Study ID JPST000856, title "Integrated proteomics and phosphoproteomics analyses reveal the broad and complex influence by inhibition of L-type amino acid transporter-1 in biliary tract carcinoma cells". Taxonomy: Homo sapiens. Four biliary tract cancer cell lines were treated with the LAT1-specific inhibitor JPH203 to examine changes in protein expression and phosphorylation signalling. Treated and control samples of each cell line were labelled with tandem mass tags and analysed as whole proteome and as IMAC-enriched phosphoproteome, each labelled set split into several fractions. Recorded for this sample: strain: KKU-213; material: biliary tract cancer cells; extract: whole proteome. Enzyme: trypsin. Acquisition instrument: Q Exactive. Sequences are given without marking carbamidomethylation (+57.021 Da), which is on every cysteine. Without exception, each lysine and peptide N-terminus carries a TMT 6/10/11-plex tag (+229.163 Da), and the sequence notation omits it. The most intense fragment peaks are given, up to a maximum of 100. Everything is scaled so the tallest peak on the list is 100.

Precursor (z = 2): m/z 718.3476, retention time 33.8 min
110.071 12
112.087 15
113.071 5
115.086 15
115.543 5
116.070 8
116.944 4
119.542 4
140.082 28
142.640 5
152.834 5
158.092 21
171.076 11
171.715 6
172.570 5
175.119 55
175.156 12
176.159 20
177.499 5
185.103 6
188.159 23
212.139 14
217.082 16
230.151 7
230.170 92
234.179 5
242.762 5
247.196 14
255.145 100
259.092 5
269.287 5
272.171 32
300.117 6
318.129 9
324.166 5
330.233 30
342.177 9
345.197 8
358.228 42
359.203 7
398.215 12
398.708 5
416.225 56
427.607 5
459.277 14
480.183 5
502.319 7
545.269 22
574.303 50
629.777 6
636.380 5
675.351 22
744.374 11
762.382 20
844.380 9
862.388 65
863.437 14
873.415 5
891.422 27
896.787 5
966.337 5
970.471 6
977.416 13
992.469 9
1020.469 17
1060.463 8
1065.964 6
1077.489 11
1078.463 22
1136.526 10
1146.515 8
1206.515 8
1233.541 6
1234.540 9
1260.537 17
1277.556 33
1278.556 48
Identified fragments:
- 175.119: y1+
- 272.171: y2+
- 359.203: y3+
- 416.225: y4+
- 545.269: y5+
- 862.388: y8+
- 977.416: y9+
- 1078.463: y10+
- 358.228: b1+
- 459.277: b2+
- 574.303: b3+
- 675.351: b4+
- 762.382: b5+
- 891.422: b6+
- 1020.469: b7+
- 1077.489: b8+
- 158.092: y1-NH3+
- 255.145: y2-NH3+
- 342.177: y3-NH3+
- 398.215: y4-H2O+
- 844.380: y8-H2O+
- 744.374: b5-H2O+
- 873.415: b6-H2O+
- 1060.463: b8-NH3+
- 1146.515: b9-H2O+
- 330.233: a1+
- 992.469: a7+
- 217.082: internal-TD
- 259.092: internal-EE
- 300.117: internal-TDT-H2O
- 318.129: internal-TDT
- 112.087: imm R-NH3
- 230.170: whole tag
Ranking: {"QTDTSEEGSPR": 0.99}
PTMs: only the fixed ones | Elemental formula: C54[13C]4H95N16[15N]O25 | Calculated monoisotopic mass: 1434.6790 Da | Precursor mass error: +1.2 ppm | Matched intensity: 66% | Cleavages seen: 10 of 10 | Species: Homo sapiens | Stretches of unproven order: none